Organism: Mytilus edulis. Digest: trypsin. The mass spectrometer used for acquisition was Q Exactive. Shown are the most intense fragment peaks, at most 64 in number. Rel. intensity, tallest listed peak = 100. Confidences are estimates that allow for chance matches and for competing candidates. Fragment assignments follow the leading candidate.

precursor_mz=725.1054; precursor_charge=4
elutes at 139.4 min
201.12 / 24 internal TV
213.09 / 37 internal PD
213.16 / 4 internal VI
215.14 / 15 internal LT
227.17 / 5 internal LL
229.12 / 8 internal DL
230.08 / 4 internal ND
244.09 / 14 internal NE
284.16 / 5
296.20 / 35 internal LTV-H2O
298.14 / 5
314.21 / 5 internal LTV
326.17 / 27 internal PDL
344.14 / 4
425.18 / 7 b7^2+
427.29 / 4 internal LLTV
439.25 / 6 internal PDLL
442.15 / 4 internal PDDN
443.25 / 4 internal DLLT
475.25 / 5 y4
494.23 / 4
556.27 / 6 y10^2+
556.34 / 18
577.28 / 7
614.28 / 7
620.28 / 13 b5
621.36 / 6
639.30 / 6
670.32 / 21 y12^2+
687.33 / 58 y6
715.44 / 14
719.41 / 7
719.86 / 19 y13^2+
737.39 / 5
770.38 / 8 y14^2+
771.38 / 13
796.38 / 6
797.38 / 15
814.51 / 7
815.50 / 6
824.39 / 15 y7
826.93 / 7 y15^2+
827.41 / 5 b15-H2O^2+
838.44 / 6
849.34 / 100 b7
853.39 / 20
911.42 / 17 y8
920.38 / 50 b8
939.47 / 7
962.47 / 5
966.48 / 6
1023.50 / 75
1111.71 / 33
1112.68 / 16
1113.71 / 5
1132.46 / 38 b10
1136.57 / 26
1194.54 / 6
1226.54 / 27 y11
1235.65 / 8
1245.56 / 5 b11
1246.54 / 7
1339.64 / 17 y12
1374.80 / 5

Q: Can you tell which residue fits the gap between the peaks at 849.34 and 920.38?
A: Gap: 71.04 | Match: alanine (A) | Residue mass: 71.04

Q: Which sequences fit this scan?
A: GRYNENDAPDLLTVIDSLSHPDDNVK - 0.99